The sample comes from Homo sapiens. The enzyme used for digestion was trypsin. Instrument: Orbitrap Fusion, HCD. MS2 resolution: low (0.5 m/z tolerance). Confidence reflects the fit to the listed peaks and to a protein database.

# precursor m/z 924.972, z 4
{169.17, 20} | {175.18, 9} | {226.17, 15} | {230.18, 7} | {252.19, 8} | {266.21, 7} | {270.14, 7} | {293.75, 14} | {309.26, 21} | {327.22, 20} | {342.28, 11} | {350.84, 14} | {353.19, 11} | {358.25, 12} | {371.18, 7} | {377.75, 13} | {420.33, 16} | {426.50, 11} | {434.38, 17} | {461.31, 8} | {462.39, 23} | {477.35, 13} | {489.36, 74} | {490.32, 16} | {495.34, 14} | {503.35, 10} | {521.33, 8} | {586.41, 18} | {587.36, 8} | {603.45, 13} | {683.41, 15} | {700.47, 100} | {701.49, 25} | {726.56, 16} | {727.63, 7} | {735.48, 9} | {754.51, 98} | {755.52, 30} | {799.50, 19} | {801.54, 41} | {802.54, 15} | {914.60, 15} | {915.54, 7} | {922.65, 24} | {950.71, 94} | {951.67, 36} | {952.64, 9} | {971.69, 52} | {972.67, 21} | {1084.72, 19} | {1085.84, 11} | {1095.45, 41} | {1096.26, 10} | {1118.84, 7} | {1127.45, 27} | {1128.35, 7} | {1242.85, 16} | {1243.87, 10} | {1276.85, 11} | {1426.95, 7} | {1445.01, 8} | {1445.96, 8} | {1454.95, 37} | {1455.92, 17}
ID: (tmt)-GAMPPAPVPAGTPAPPGPATMM(ox)PDGTLGLTPPTTER
Reliability: 0.50
Next best: (tmt)-GAMPPAPVPAGTPAPPGPATM(ox)MPDGTLGLTPPTTER (confidence 0.45)
From protein: Non-POU domain-containing octamer-binding protein (NONO, Q15233)
Ions assigned (top candidate): y1 +R = 175.18 | y5 = 603.45 | y6 +P = 700.47 | y6++ = 350.84 | y7 +T = 801.54 | y8 +L = 914.60 | y9 +G = 971.69 | y10 +L = 1084.72 | y12 +GT = 1242.85 | y14 +PD = 1454.95 | y22++ = 1127.45 | b2 +(tmt)-GA = 358.25 | b3 +M = 489.36 | b4 +P = 586.41 | b6 +PA = 754.51 | b7++ +P = 426.50 | b8 +V = 950.71 | b12 = 1276.85 | b14 +PA = 1445.01 | b14-H2O = 1426.95 | a3 = 461.31 | a6 = 726.56 | a8 = 922.65 | b5 or y6-NH3 = 683.41 | b3 iso1 = 490.32 | b4 iso1 = 587.36 | y6 iso1 = 701.49 | b6 iso1 = 755.52 | y7 iso1 = 802.54 | y8 iso1 = 915.54 | b8 iso1 = 951.67 | y9 iso1 = 972.67 | y10 iso1 = 1085.84 | y12 iso1 = 1243.87 | b14 iso1 = 1445.96 | y14 iso1 = 1455.92